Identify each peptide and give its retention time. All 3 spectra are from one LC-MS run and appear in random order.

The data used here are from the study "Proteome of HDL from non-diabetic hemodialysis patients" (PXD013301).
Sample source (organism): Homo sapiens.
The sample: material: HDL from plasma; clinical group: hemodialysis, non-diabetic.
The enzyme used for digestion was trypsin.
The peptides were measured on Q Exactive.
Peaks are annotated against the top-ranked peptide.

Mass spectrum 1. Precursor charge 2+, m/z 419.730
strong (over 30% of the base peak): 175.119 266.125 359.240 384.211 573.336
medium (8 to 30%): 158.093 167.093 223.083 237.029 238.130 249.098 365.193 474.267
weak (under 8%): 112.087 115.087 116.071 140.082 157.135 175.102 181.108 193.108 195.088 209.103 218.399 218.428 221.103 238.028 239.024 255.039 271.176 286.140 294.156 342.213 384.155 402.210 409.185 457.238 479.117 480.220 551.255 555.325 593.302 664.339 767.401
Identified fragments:
- y1 +R, 175.119
- y3 +AL, 359.240
- y4 +D, 474.267
- y5 +V, 573.336
- y6++ +H(cam), 384.211
- b2 +AH(cam), 266.125
- b3 +V, 365.193
- b4 +D, 480.220
- b5 +A, 551.255
- b6 +L, 664.339
- y1-NH3, 158.093
- y2-NH3, 271.176
- y3-NH3, 342.213
- y4-NH3, 457.238
- y5-H2O, 555.325
- a2, 238.130
- internal-VDA, 286.140
- internal-H(cam)V, 294.156
- internal-H(cam)VD, 409.185
- imm. R-NH3, 112.087
Potential peptides:
1) AH(cam)VDALR, probability 90%
Recorded at 17.4 min

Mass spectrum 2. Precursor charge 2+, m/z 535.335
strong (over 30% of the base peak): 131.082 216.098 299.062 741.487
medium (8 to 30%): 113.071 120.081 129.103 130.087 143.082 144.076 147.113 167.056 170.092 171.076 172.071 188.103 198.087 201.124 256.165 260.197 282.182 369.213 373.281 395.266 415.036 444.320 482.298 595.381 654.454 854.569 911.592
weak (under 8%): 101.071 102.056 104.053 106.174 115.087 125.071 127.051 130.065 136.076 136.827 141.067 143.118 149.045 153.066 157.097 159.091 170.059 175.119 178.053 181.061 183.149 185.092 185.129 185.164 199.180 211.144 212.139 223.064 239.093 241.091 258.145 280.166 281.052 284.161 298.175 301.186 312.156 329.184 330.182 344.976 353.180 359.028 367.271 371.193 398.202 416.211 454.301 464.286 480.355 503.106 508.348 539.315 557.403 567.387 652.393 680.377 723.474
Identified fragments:
- y1 +K, 147.113
- y2 +I, 260.197
- y3 +L, 373.281
- y4 +A, 444.320
- y5 +L, 557.403
- y6 +P, 654.454
- y7 +S, 741.487
- y8 +I, 854.569
- y9 +G, 911.592
- b2 +(cam)-TG, 216.098
- b3 +I, 329.184
- b4 +S, 416.211
- y1-H2O, 129.103
- y1-NH3, 130.087
- y7-H2O, 723.474
- b2-H2O, 198.087
- b4-H2O, 398.202
- a1, 131.082
- a2, 188.103
- a3, 301.186
- internal-SP-CO, 157.097
- internal-PL-CO, 183.149
- internal-SP, 185.092
- internal-LA, 185.129
- internal-IS, 201.124
- internal-PL, 211.144
- internal-GIS, 258.145
- internal-ISP-H2O, 280.166
- internal-PLA, 282.182
- internal-ISP, 298.175
- internal-SPLA, 369.213
- internal-PLAL, 395.266
- internal-PLALI, 508.348
Potential peptides:
1) (cam)-TGISPLALIK, probability 85%
Recorded at 39.5 min

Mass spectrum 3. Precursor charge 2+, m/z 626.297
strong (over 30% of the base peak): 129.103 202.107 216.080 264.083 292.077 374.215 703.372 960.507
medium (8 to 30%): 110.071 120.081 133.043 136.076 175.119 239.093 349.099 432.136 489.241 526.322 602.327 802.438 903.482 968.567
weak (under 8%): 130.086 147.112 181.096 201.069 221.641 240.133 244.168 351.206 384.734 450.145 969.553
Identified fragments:
- y1 +R, 175.119
- y3 +QA, 374.215
- y4 +N(deam), 489.241
- y5 +L, 602.327
- y6 +T, 703.372
- y7 +V, 802.438
- y8 +T, 903.482
- y9 +G, 960.507
- b2 +C(cam)M, 292.077
- b3 +G, 349.099
- b4 +T, 450.145
- b4-H2O, 432.136
- a1, 133.043
- a2, 264.083
Potential peptides:
1) C(cam)MGTVTLN(deam)QAR, probability 95%
Recorded at 26.1 min